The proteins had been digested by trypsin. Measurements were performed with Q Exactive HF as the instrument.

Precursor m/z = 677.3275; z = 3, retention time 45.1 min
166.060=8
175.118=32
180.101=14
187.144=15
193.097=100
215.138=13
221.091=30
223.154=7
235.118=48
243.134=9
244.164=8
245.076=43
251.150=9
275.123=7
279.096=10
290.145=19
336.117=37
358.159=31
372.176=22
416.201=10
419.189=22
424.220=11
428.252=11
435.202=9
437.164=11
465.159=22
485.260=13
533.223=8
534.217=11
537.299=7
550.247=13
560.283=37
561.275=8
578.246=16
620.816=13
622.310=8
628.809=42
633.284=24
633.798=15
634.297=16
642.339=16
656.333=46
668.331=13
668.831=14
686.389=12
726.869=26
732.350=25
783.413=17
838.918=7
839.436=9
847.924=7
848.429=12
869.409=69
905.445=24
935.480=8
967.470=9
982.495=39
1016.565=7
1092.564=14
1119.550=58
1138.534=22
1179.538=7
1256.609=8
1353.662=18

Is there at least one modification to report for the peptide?
No, none to report.

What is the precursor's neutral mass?
The m/z less the proton mass (1.00728), all multiplied by 3, is 2028.961 Da.

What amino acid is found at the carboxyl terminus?
Arginine, i.e. R.

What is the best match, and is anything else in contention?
{"GYDELVPHHIHVVDEDR": "99%"}

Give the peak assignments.
175.118: y1 | 290.145: y2 | 419.189: y3 | 534.217: y4 | 633.284: y5 | 732.350: y6 | 869.409: y7 | 982.495: y8 | 1119.550: y9 | 560.283: y9^2+ | 1256.609: y10 | 628.809: y10^2+ | 1353.662: y11 | 726.869: y12^2+ | 783.413: y13^2+ | 847.924: y14^2+ | 905.445: y15^2+ | 221.091: b2 | 336.117: b3 | 465.159: b4 | 578.246: b5 | 668.331: y11-18^2+ | 838.918: y14-18^2+ | 193.097: a2 | 437.164: a4 | 550.247: a5 | 215.138: internal EL-28 | 223.154: internal HI-28 | 235.118: internal PH | 243.134: internal EL | 245.076: internal DE | 251.150: internal HI | 275.123: internal HH | 279.096: internal YD | 358.159: internal DEL | 372.176: internal PHH | 485.260: internal PHHI | 668.831: y11-18^2+ iso1 | 848.429: y14^2+ iso1

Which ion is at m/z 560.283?
Assignment for m/z 560.283: y9^2+, i.e. the last 9 residues (HIHVVDEDR), charge 2+.

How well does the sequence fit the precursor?
Theoretical m/z = 677.3291, thus error = -2.3 ppm.

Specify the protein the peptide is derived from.
Glycogen debranching enzyme (A0A7M7IZC2), residues 733 to 749 (other genes whose proteins hold it: 2).

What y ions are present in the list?
y1, y2, y3, y4, y5, y6, y7, y8, y9, y10, y11, y12, y13, y14 and y15.